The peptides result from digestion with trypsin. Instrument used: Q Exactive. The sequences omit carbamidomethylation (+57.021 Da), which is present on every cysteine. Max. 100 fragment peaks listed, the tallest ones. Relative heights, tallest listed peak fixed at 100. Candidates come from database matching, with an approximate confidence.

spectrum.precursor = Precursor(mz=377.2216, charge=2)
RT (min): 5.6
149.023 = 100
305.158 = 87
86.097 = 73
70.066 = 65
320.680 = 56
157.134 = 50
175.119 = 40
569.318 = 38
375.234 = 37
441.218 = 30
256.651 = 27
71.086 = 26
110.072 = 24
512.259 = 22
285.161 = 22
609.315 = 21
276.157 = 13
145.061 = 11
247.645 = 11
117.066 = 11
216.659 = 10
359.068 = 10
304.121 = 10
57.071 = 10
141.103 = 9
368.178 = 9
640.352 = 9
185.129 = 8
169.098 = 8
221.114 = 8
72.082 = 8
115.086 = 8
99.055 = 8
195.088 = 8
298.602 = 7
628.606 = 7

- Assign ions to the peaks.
  - 86.097: immonium L/I
- 320.680: y6²⁺
- 157.134: a2
- 175.119: y1
- 569.318: y5
- 375.234: y3
- 256.651: y4²⁺
- 110.072: immonium H
- 285.161: y5²⁺
- 276.157: y5-H2O²⁺
- 247.645: y4-H2O²⁺
- 640.352: y6
- 185.129: b2
- 72.082: immonium V
- 195.088: internal GH

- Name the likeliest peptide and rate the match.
  LAGHTVR [99%]

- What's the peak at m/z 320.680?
  Ion y6²⁺ is the peak at m/z 320.680: the last 6 residues (AGHTVR), charge 2+.

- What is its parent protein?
  Oxidoreductase (FRAAL4777, Q0RGG9), residues 16 to 22.

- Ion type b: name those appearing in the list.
  b2.